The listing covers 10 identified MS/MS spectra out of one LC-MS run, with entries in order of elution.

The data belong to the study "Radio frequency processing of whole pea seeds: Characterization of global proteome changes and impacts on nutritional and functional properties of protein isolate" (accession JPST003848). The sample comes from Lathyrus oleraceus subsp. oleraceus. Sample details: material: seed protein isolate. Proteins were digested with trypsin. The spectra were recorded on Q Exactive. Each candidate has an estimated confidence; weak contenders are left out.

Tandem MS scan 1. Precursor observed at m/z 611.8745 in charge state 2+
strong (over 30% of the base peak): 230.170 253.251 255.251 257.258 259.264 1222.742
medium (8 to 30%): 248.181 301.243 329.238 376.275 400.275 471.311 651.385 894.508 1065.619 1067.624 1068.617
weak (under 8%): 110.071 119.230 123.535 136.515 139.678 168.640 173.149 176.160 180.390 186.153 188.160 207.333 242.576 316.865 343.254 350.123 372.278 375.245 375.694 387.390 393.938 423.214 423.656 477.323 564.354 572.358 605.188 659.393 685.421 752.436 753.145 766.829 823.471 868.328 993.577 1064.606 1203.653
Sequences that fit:
- [+229.1629]-VAATSSTK[+229.1629] - firm
Modified residues: a TMT 6/10/11-plex tag on the N-terminus and a TMT 6/10/11-plex tag on K8
Theoretical neutral mass: 1221.7334 Da
Neutral mass: 1221.734 Da
Marked peaks: intact tag = 230.17, a1+ = 301.24, b1+ = 329.24, a2+ = 372.28, y1+ = 376.28, b2+ = 400.28, b3+ = 471.31, y2+ = 477.32, y3+ = 564.35, b4+ = 572.36, y4+ = 651.39, b5+ = 659.39, y5+ = 752.44, y6+ = 823.47, y7+ = 894.51, precursor+ = 1222.74

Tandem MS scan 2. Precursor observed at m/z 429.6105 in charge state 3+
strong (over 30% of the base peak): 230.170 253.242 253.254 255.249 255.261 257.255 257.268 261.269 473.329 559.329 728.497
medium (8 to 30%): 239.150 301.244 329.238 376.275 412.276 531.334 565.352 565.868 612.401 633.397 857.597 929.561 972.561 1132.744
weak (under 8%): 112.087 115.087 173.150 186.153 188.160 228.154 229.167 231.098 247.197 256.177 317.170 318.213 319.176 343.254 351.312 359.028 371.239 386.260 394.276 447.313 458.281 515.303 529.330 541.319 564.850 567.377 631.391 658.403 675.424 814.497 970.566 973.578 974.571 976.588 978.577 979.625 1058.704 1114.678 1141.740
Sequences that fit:
- [+229.1629]-VTEVRPK[+229.1629] - firm
Modified residues: a TMT 6/10/11-plex tag on the N-terminus and a TMT 6/10/11-plex tag on K7
Theoretical neutral mass: 1285.8124 Da
Source protein: Amine oxidase (KIW84_053182, A0A9D4WPS3)
Residues: 443-449
Neutral mass: 1285.810 Da
Marked peaks: immonium R-NH3 = 112.09, intact tag = 230.17, a1+ = 301.24, b1+ = 329.24, y1+ = 376.28, b2-H2O+ = 412.28, y2+ = 473.33, a3+ = 531.33, b3-H2O+ = 541.32, b3+ = 559.33, y3-NH3+ = 612.40, b4+ = 658.40, y4+ = 728.50, b5+ = 814.50

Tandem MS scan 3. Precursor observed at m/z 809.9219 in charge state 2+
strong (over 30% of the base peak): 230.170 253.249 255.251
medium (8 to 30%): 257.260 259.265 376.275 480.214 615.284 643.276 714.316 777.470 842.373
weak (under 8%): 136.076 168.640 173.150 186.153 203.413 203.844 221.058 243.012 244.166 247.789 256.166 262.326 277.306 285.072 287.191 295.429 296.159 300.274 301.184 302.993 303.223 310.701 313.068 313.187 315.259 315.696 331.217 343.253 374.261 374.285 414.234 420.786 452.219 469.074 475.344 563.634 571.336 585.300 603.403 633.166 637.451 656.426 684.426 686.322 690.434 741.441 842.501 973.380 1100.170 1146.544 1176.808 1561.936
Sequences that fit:
- [+229.1629]-TC[+45.9877]YAQSSQVK[+229.1629] - good
Source protein: Small ribosomal subunit protein eS1 (KIW84_065565, A0A9D4WH73)
Residues: 153-162
Neutral mass: 1617.829 Da
Marked peaks: immonium Y = 136.08, intact tag = 230.17, a1+ = 303.22, b1+ = 331.22, y1+ = 376.28, a2+ = 452.22, y2+ = 475.34, b2+ = 480.21, y3+ = 603.40, a3+ = 615.28, b3+ = 643.28, a4+ = 686.32, y4+ = 690.43, b4+ = 714.32, y5+ = 777.47, b5+ = 842.37

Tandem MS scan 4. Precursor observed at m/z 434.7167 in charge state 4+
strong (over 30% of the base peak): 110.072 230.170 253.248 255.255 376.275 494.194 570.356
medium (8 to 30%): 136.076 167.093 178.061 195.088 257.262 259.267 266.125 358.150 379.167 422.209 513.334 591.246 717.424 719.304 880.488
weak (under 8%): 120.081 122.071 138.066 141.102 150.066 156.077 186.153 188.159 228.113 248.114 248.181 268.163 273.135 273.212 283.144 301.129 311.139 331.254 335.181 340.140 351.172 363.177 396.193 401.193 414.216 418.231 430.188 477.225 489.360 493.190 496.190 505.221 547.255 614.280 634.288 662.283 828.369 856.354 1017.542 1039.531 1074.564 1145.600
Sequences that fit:
- [+229.1629]-C[+45.9877]DPAGHYFGHK[+229.1629] - good
Neutral mass: 1734.838 Da
Marked peaks: immonium H = 110.07, immonium F = 120.08, immonium Y = 136.08, internal GH-CO = 167.09, internal GH = 195.09, intact tag = 230.17, internal AGH = 266.13, internal HY-CO = 273.14, internal YF-CO = 283.14, internal HY = 301.13, internal YF = 311.14, a1+ = 351.17, internal GHY = 358.15, internal PAGH = 363.18, y1+ = 376.28, b1+ = 379.17, b2+ = 494.19, internal GHYF = 505.22, y2+ = 513.33, y3+ = 570.36, b3+ = 591.25, a4+ = 634.29, b4+ = 662.28, y4+ = 717.42, b5+ = 719.30, y5+ = 880.49, y6+ = 1017.54, y7+ = 1074.56, y8+ = 1145.60

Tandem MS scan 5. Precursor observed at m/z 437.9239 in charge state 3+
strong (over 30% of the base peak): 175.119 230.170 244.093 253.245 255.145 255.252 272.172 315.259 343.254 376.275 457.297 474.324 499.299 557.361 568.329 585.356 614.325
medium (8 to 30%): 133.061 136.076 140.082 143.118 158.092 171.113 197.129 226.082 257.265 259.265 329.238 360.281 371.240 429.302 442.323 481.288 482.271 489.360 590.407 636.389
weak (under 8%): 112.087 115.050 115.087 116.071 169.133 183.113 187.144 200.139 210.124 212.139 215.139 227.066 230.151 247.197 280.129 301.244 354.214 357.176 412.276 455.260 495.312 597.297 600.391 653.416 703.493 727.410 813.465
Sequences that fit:
- [+229.1629]-LNQLDQVPR - firm
Modified residues: a TMT 6/10/11-plex tag on the N-terminus
Theoretical neutral mass: 1310.7509 Da
Source protein: Cupin type-1 domain-containing protein (KIW84_032049, A0A9D4XTC5)
Residues: 177-185
Neutral mass: 1310.750 Da
Marked peaks: immonium R-NH3 = 112.09, y1-NH3+ = 158.09, internal VP-CO = 169.13, y1+ = 175.12, internal VP = 197.13, intact tag = 230.17, internal DQ = 244.09, y2-NH3+ = 255.15, y2+ = 272.17, a1+ = 315.26, b1+ = 343.25, y3-NH3+ = 354.21, internal QLD = 357.18, y3+ = 371.24, a2+ = 429.30, b2+ = 457.30, y4-H2O+ = 481.29, y4-NH3+ = 482.27, y4+ = 499.30, a3+ = 557.36, b3-NH3+ = 568.33, b3+ = 585.36, y5-NH3+ = 597.30, y5+ = 614.33, y6+ = 727.41, b5+ = 813.47

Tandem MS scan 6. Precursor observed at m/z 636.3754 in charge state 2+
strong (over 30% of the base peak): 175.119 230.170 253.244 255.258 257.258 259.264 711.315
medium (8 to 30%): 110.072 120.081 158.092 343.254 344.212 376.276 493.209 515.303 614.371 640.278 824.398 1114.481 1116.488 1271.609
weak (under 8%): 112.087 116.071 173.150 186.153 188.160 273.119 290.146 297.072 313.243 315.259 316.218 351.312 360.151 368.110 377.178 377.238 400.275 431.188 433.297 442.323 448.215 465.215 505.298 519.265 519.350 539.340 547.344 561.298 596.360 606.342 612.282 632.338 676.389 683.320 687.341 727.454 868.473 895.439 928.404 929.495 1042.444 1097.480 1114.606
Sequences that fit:
- [+229.1629]-LGFEGYK[+229.1629] - good
Modified residues: a TMT 6/10/11-plex tag on the N-terminus and a TMT 6/10/11-plex tag on K7
Theoretical neutral mass: 1270.7327 Da
Neutral mass: 1270.736 Da
Marked peaks: immonium F = 120.08, intact tag = 230.17, a1+ = 315.26, b1+ = 343.25, y1+ = 376.28, b2+ = 400.28, a3+ = 519.35, y2+ = 539.34, b3+ = 547.34, y3+ = 596.36, b4+ = 676.39, y6+ = 929.50

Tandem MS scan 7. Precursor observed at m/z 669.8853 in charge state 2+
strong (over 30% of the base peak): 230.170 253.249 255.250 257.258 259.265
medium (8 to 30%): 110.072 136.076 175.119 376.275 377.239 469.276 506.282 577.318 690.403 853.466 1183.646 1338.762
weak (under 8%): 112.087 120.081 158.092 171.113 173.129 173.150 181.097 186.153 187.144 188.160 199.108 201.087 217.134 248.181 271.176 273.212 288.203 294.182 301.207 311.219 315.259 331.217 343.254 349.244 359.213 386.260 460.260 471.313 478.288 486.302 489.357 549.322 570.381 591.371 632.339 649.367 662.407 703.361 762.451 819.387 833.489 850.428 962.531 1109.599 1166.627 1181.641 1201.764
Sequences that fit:
- [+229.1629]-FEAIYPTLR - firm
Modified residues: a TMT 6/10/11-plex tag on the N-terminus
Theoretical neutral mass: 1337.7546 Da
Source protein: Transmembrane protein (KIW84_072066, A0A9D4VL80)
Residues: 397-405
Neutral mass: 1337.756 Da
Marked peaks: immonium R-NH3 = 112.09, immonium F = 120.08, immonium Y = 136.08, y1-NH3+ = 158.09, y1+ = 175.12, intact tag = 230.17, y2-NH3+ = 271.18, y2+ = 288.20, a1+ = 349.24, b1+ = 377.24, y4-NH3+ = 469.28, a2+ = 478.29, y4+ = 486.30, b2+ = 506.28, a3+ = 549.32, b3+ = 577.32, y5-NH3+ = 632.34, y5+ = 649.37, a4+ = 662.41, b4+ = 690.40, y6+ = 762.45, y7+ = 833.49, b5+ = 853.47, y8+ = 962.53, precursor+ = 1338.76

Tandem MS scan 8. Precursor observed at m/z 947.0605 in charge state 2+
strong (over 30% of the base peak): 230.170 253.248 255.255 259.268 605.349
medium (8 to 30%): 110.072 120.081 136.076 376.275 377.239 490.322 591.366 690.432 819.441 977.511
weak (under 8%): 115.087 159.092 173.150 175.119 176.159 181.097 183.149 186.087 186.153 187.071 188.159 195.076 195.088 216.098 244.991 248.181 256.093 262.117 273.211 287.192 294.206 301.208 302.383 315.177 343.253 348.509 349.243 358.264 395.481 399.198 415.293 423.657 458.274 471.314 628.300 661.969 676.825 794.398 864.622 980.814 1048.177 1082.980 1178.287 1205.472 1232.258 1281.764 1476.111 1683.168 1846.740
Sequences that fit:
- [+229.1629]-FLDVDTGIIVTNK[+229.1629] - firm
Modified residues: a TMT 6/10/11-plex tag on the N-terminus and a TMT 6/10/11-plex tag on K13
Theoretical neutral mass: 1892.1025 Da
Source protein: Ca(2+)-binding ATP:ADP antiporter sal1 (KIW84_072253, A0A9D4VLR6)
Residues: 375-387
Neutral mass: 1892.106 Da
Marked peaks: immonium F = 120.08, intact tag = 230.17, a1+ = 349.24, y1-H2O+ = 358.26, y1+ = 376.28, b1+ = 377.24, b2+ = 490.32, y3+ = 591.37, b3+ = 605.35, y4+ = 690.43, b5+ = 819.44, b7+ = 977.51

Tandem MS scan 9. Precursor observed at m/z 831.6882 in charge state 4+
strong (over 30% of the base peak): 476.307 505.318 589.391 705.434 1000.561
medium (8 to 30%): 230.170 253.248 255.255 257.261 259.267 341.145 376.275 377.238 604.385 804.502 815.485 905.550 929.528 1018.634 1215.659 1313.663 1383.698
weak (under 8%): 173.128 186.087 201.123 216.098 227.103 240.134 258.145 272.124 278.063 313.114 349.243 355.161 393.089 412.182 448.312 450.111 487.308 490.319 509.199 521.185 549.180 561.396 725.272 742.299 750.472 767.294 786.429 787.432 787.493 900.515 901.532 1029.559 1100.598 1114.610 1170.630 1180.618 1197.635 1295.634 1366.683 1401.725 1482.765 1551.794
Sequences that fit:
- [+229.1629]-FVLPENANTDAVSAVC[+45.9877]QDGVLTVTVEK[+229.1629] - good
Source protein: SHSP domain-containing protein (KIW84_060603, A0A9D4W3E6)
Residues: 117-143
Neutral mass: 3322.724 Da
Marked peaks: internal TV-CO = 173.13, internal NA = 186.09, internal TV = 201.12, internal NT = 216.10, internal PE = 227.10, intact tag = 230.17, internal AVS-H2O = 240.13, internal AVS = 258.15, internal DGV = 272.12, internal C[+45.9877]Q = 278.06, internal PEN = 341.15, a1+ = 349.24, y1+ = 376.28, b1+ = 377.24, internal C[+45.9877]QD = 393.09, internal PENA = 412.18, a2+ = 448.31, internal C[+45.9877]QDG = 450.11, b2+ = 476.31, y2-H2O+ = 487.31, y2+ = 505.32, a3+ = 561.40, b3+ = 589.39, y3+ = 604.39, y4+ = 705.43, a5+ = 787.49, y5+ = 804.50, b5+ = 815.49, a6+ = 901.53, y6+ = 905.55, b6+ = 929.53, b7+ = 1000.56, y7+ = 1018.63, b8+ = 1114.61, b9-H2O+ = 1197.64, b9+ = 1215.66, b10-NH3+ = 1313.66, b11-H2O+ = 1383.70, b11+ = 1401.73, b12-H2O+ = 1482.77

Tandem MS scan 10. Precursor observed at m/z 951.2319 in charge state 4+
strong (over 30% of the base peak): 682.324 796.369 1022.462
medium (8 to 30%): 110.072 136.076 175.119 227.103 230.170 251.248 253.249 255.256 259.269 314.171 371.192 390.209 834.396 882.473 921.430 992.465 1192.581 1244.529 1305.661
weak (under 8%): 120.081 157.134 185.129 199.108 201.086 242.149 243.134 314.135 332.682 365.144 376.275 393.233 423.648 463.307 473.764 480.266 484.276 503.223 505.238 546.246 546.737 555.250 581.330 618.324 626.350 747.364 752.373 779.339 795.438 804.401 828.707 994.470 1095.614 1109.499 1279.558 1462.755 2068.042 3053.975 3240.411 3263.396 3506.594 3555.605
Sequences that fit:
- [+229.1629]-YSSDNPESSTYAAGLALEALAGVISLASSEIDQSR - good
Modified residues: a TMT 6/10/11-plex tag on the N-terminus
Theoretical neutral mass: 3800.8795 Da
Source protein: Dolichyl-diphosphooligosaccharide--protein glycosyltransferase subunit 2 (KIW84_032010, A0A9D5B1D2)
Residues: 170-204
Neutral mass: 3800.898 Da
Marked peaks: immonium Y = 136.08, internal LA-CO = 157.13, y1+ = 175.12, internal LA = 185.13, internal PE-CO = 199.11, internal EA = 201.09, internal PE = 227.10, intact tag = 230.17, internal AGL = 242.15, internal LE = 243.13, internal PES = 314.14, internal ALE = 314.17, y3+ = 390.21, b1+ = 393.23, b2+ = 480.27, y4+ = 505.24, y5+ = 618.32, b4+ = 682.32, y6+ = 747.36, b5-NH3+ = 779.34, b5+ = 796.37, y7+ = 834.40, y8+ = 921.43, y9+ = 992.47, a7+ = 994.47, b7+ = 1022.46, b8+ = 1109.50, y11+ = 1192.58, b10-H2O+ = 1279.56, y12+ = 1305.66